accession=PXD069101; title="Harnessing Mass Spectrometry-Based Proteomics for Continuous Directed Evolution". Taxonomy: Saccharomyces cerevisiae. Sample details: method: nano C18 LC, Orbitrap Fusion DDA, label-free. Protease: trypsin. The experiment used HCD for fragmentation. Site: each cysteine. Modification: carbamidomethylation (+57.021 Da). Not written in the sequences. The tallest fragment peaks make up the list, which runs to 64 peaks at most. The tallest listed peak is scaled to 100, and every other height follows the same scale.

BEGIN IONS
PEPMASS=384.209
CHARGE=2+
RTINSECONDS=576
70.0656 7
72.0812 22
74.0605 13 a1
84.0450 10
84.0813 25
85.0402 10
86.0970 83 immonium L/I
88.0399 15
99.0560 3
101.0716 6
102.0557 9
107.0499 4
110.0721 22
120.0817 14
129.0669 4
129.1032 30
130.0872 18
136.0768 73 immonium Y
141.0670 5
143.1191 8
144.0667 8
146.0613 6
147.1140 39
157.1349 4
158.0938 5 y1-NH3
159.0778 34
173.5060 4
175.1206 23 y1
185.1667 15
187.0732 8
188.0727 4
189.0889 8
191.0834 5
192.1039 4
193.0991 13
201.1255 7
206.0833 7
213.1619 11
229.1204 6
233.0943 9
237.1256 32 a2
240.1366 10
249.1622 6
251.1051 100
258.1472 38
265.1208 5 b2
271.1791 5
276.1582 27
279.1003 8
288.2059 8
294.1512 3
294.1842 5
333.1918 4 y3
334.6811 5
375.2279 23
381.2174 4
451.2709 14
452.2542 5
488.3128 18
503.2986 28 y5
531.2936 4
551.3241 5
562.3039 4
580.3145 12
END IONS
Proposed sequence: TYGLGTR
Match probability: 0.80
Precursor neutral mass: 766.403 Da